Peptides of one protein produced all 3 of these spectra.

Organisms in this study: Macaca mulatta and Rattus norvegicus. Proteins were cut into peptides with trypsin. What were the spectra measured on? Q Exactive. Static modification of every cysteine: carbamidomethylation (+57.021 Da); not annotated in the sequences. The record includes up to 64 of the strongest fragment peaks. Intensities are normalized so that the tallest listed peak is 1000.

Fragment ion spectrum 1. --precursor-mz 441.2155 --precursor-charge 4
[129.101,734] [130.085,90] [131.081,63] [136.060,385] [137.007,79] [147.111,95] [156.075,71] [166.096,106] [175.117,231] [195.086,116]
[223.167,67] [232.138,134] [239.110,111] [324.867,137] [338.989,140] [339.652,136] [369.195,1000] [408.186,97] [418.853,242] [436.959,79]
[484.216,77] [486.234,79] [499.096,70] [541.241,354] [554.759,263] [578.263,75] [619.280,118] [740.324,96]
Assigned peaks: y(3) (369.195) | y(5) (541.241) | y(9)++ (554.759) | y(1) (175.117) | y(6)++ (339.652) | y(2) (232.138) | y(10)++ (619.280) | internal HG (195.086) | b(2) (239.110) | y(7)++ (408.186) | y(8)++ (486.234) | y(4) (484.216)
ID: HTSAKEHRHHGDHGR
Probability: 0.99
Could also be: none

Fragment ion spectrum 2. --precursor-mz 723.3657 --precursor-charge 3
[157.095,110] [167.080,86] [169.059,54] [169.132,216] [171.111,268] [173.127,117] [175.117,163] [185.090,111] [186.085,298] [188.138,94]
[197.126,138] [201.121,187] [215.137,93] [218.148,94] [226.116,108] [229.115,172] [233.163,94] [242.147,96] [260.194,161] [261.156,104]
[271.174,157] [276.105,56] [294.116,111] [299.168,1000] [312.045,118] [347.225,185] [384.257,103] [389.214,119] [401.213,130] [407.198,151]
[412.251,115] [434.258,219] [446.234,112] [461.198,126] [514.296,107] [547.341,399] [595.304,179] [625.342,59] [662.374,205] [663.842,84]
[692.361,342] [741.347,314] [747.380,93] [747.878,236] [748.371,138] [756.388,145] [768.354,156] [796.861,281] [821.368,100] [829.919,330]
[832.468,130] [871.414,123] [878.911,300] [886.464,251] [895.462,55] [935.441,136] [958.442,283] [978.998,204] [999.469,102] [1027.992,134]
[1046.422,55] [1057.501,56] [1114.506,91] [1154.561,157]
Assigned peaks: b(3) (299.168) | y(5) (547.341) | y(14)-H3PO4++ (692.361) | y(16)-H3PO4++ (829.919) | y(14)++ (741.347) | y(16)++ (878.911) | internal GQ (186.085) | y(15)-NH3++ (796.861) | b(2) (171.111) | y(17)-H3PO4++ (886.464) | y(4) (434.258) | y(6) (662.374) | y(19)-H3PO4++ (978.998) | internal LS (201.121) | y(3) (347.225) | internal DL (229.115) | y(2) (260.194) | a(3) (271.174) | y(15)-H3PO4++ (756.388) | y(17)++ (935.441) | y(19)++ (1027.992) | y(8) (832.468) | internal QLF (389.214) | internal LS-CO (173.127) | b(4) (412.251) | internal GQLF (446.234) | internal LF (261.156) | a(4) (384.257) | y(9) (999.469) | internal QL (242.147) | internal LF-CO (233.163) | y(10) (1114.506) | y(13)-H3PO4++ (663.842)
ID: IGQLFQGPGRDS(ph)AVDLSSLK
Probability: 0.99
Could also be: none

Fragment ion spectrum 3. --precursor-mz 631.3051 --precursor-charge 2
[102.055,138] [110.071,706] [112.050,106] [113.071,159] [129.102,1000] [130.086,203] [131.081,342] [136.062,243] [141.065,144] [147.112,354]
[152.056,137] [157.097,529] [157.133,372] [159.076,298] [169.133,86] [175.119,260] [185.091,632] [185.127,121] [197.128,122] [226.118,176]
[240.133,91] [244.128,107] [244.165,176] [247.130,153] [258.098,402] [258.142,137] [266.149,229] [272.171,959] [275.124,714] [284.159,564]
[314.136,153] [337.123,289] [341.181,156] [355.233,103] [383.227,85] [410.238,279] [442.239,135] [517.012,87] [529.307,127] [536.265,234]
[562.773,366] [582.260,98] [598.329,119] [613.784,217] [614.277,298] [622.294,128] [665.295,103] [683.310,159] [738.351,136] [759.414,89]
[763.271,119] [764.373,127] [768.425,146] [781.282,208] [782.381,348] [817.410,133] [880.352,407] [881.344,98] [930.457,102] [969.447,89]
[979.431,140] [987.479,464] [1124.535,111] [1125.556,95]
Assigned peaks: y(1)-H2O (129.102) | b(2) (275.124) | imm(H) (110.071) | y(10) (987.479) | y(11)++ (562.773) | y(1) (147.112) | y(5) (536.265) | y(1)-NH3 (130.086) | b(6)++ (314.136) | a(2) (247.130) | y(2)-NH3 (258.142) | parent-H2O++ (622.294) | y(11) (1124.535) | y(9) (930.457)
ID: HHGGHTVSSSQK
Probability: 0.99
Could also be: none

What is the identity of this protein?
Protein bassoon (Bsn, O88778, Rattus norvegicus).